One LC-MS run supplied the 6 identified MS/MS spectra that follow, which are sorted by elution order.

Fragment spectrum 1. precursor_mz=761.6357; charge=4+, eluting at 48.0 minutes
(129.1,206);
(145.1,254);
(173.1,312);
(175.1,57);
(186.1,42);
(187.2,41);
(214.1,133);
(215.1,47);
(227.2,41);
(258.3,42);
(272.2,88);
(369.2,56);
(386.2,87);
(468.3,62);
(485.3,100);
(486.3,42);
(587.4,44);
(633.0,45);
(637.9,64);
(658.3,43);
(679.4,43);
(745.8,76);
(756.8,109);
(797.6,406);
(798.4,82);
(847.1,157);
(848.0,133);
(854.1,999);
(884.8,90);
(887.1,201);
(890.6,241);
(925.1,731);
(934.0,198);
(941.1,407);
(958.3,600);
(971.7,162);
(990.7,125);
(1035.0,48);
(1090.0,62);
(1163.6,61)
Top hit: TAVNVPRQPTVTSVCSETSQELAEGQRR (prob. 90%)
Precursor neutral mass: 3042.514 Da
Ion assignments: a2 = 145.1, b2 = 173.1, y1 = 175.1, b3 = 272.2, b4-NH3 = 369.2, b4 = 386.2, b5-NH3 = 468.3, b5 = 485.3, b5 isotope = 486.3, y10^2 = 587.4, b12^2 = 633.0, y11^2 = 637.9, y13^2 = 745.8, y14^2 = 797.6, y15^2 = 847.1, y23^3 = 854.1, y24^3 = 887.1, y16^2 = 890.6, y25^3 = 925.1, y17^2 = 941.1, y8 or y26^3 = 958.3, y18^2 = 990.7, y20^2 = 1090.0, b11 = 1163.6

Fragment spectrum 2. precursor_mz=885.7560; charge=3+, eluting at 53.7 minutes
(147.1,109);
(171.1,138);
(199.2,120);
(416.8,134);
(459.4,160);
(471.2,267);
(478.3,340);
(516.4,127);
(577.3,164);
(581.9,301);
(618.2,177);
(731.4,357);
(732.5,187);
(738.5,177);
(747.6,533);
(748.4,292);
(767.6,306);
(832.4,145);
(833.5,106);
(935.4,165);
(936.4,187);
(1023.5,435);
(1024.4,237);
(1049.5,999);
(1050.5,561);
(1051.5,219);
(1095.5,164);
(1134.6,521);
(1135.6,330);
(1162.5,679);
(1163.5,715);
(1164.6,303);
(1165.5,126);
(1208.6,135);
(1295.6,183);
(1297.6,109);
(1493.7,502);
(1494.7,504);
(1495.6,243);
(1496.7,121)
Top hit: RNAEFLTCNIPTSNASNNMVTTEK (prob. 90%)
Precursor neutral mass: 2654.246 Da
Ion assignments: y1 = 147.1, b7^2 = 416.8, b8-H2O^2 = 459.4, b4 = 471.2, y4 = 478.3, b9-H2O^2 = 516.4, y5 = 577.3, b10^2 = 581.9, b5 = 618.2, b6 = 731.4, b6 isotope = 732.5, y14-H2O^2 = 738.5, y14^2 = 747.6, b7 = 832.4, b8 = 935.4, y8 = 936.4, y9 = 1023.5, y9 isotope = 1024.4, b9 = 1049.5, b9 isotope = 1050.5, a10 = 1134.6, b10 = 1162.5, y11 = 1208.6, y12 = 1295.6, y14 = 1493.7, y14 isotope = 1494.7

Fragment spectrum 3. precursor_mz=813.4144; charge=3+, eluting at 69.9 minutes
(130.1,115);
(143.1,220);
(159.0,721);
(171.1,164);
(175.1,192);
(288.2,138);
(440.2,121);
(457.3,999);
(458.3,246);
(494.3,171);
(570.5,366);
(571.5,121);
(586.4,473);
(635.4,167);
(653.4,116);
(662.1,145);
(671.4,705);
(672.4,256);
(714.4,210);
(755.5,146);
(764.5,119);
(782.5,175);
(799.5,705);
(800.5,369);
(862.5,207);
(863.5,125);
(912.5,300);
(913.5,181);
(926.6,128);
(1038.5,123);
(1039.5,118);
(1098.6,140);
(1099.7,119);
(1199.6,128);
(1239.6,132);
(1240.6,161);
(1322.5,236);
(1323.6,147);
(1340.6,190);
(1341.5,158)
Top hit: AVTTLDGHGGQCVTWLQTLPQGR (prob. 90%)
Precursor neutral mass: 2437.221 Da
Ion assignments: a2 = 143.1, immonium W = 159.0, b2 = 171.1, y1 = 175.1, y4-NH3 = 440.2, y4 = 457.3, y5 = 570.5, y5 isotope = 571.5, y6-H2O = 653.4, b14-H2O^2 = 662.1, y6 = 671.4, y6 isotope = 672.4, y7-NH3 = 782.5, y7 = 799.5, y7 isotope = 800.5, y8 = 912.5, y8 isotope = 913.5, y9 = 1098.6, y9 isotope = 1099.7, y10 = 1199.6, b13 = 1239.6, b14 = 1340.6, b14 isotope = 1341.5

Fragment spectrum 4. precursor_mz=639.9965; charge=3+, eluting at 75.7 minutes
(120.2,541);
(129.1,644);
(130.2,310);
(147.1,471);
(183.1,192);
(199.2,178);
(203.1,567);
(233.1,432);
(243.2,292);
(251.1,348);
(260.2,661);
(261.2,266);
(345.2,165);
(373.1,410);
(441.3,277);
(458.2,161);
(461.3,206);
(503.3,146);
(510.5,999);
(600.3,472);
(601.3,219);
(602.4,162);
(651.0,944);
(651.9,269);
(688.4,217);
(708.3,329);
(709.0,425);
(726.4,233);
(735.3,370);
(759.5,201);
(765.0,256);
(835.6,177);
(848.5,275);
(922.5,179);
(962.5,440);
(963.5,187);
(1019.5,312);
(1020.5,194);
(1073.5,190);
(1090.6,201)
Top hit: QNFIDPLQNLCEKDLK (prob. 90%)
Precursor neutral mass: 1916.968 Da
Ion assignments: immonium F = 120.2, y1-H2O = 129.1, y1 = 147.1, b2 = 243.2, y2 = 260.2, b3-NH3 = 373.1, y4 = 503.3, y13^3 = 510.5, b5-H2O = 600.3, b5-H2O isotope = 601.3, y11^2 = 651.0, b12^2 or y12^2 = 708.3, y6 = 735.3, y13^2 = 765.0, y7 = 848.5, y8 = 962.5, y8 isotope = 963.5, y9-NH3 = 1073.5, y9 = 1090.6

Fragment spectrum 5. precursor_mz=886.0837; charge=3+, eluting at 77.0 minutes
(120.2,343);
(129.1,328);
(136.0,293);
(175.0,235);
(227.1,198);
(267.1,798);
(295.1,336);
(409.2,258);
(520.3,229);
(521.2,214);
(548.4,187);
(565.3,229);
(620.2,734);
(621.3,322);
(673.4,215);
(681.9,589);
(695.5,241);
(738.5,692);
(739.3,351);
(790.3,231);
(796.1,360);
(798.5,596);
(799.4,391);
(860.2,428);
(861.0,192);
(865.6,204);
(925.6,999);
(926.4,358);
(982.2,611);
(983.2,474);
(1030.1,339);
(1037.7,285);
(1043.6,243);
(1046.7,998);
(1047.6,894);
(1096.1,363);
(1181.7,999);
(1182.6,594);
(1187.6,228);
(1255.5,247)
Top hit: FFGNVELMQDLPPASSSCPSMSRR (prob. 90%)
Precursor neutral mass: 2655.229 Da
Ion assignments: immonium F = 120.2, y1 = 175.0, a2 = 267.1, b2 = 295.1, b5-NH3 = 548.4, b5 = 565.3, y13^2 = 681.9, y14^2 = 738.5, b7-NH3 = 790.3, y15^2 = 796.1, y16^2 = 860.2, y17^2 = 925.6, y18^2 = 982.2, y19-H2O^2 = 1037.7, y19^2 = 1046.7, y20^2 = 1096.1, y22^2 or b10 = 1181.7, y23^2 = 1255.5

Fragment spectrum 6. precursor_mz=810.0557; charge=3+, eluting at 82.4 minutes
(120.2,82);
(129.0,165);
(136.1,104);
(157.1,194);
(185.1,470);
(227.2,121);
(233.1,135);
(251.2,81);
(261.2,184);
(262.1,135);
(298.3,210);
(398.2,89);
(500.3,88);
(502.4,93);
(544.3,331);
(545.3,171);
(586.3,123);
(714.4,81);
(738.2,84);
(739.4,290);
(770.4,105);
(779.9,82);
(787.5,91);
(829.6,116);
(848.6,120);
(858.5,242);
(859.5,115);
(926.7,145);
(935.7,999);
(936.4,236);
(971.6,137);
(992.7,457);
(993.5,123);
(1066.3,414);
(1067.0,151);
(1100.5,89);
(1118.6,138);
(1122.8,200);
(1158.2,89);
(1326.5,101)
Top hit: LALFNPDVCWDRNNPEPWNK (prob. 90%)
Precursor neutral mass: 2427.145 Da
Ion assignments: immonium F = 120.2, y1-H2O = 129.0, a2 = 157.1, b2 = 185.1, y2 = 261.2, b3 = 298.3, y4 = 544.3, y6 = 770.4, y12^2 = 779.9, y13^2 = 829.6, y15-H2O^2 = 926.7, y15^2 = 935.7, y16^2 = 992.7, y17^2 = 1066.3, y18^2 = 1122.8, y19^2 = 1158.2

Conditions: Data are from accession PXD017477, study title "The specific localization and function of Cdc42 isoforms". The sample is from Homo sapiens. Cleavage enzyme: trypsin. The measurements used Orbitrap Fusion as the mass spectrometer and HCD for fragmentation. MS2 resolution: low (0.5 m/z tolerance).